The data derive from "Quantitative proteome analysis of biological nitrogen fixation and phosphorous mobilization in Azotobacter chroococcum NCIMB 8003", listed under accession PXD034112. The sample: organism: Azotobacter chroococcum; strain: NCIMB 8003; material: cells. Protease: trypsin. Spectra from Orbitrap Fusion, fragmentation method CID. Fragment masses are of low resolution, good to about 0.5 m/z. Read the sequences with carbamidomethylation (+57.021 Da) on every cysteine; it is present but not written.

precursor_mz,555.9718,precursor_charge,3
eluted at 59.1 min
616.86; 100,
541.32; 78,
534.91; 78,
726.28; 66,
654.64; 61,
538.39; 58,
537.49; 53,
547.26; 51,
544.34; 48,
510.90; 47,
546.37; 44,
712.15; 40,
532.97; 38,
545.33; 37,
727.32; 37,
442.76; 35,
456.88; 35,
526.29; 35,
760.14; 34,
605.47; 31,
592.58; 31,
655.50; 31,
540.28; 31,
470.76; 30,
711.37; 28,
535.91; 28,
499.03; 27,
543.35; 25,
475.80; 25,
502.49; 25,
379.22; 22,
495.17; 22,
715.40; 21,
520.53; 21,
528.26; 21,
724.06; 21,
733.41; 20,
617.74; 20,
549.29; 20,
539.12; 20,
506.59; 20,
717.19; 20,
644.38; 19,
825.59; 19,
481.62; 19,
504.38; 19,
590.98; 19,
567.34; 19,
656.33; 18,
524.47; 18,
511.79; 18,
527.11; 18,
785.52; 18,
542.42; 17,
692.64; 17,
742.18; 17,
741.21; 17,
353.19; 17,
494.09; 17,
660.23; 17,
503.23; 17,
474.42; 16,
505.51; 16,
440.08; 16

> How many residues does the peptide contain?
Length: 14 residues.

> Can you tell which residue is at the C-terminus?
R = arginine.

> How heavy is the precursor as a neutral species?
Applying (m/z − 1.00728) × 3 yields 1664.894 Da.

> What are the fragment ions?
y3 +FGR 379.22; y4 +F 526.29; y6 +AE 726.28; y9(2+) +QKV 541.32; y10(2+) +Q 605.47; y12(2+) +LV 711.37; y13(2+) +P 760.14; b8(2+) 470.76; b9(2+) +A 506.59; b11(2+) +EF 644.38; y6 isotope 727.32

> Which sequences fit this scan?
M[Oxidation]PLVQQKVAEFFGR
Confidence: 0.99
Competing matches: -

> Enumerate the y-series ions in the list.
y3, y4, y6, y9, y10, y12 and y13.

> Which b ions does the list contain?
b8, b9 and b11.